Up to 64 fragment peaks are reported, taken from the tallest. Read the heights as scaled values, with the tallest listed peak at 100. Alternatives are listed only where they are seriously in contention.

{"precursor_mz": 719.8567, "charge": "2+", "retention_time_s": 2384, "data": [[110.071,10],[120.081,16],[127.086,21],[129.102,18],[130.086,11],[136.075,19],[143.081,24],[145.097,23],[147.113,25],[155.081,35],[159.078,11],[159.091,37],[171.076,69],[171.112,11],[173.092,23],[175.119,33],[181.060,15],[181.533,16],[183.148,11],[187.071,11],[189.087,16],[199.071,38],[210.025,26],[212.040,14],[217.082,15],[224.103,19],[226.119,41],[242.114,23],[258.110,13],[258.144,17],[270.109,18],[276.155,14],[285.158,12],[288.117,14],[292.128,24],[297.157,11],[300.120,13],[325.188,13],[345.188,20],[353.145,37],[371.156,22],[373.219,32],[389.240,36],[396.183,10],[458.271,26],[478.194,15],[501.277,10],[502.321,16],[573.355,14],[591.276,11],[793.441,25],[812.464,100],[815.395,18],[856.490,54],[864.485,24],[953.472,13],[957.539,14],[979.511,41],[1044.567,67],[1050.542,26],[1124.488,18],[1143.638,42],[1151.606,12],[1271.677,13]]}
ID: ESATADAGYAILEK, 0.99
Share of listed intensity explained: 31%
Bond coverage: 11 of 13
Organism: Mus musculus
Neutral mass: 1437.699 Da
Marked peaks: 979.511 [y9]; 199.071 [b2-H2O]; 389.240 [y3]; 1050.542 [y10]; 147.113 [y1]; 793.441 [y7]; 292.128 [int(AGY)]; 864.485 [y8]; 371.156 [b4-H2O]; 136.075 [imm(Y)]; 129.102 [y1-H2O]; 270.109 [b3-H2O]; 258.144 [y2-H2O]; 189.087 [a2]; 502.321 [y4]; 217.082 [b2]; 288.117 [b3]; 276.155 [y2]; 573.355 [y5]; 258.110 [int(ADA)]; 1151.606 [y11]; 130.086 [y1-NH3]
Apparently also in the isolation window: APQVSTPTLVEAAR (2+), giving 175.119 [y1]; 297.157 [b3]; 856.490 [y8]; 957.539 [y9]; 1044.567 [y10]; 1143.638 [y11]

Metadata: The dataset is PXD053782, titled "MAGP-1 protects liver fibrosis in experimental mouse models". Species: Mus musculus. Conditions of this sample: material: liver extracellular matrix scaffold; genotype: wild type (Mfap2+/+ littermate); treatment: carbon tetrachloride (CCl4) injection; time: 8 weeks of CCl4; extract: decellularized insoluble matrix, in-solution digest. Digestion of the proteins employed trypsin. The fragmentation method was HCD, and the measurements were made on LTQ Orbitrap Elite.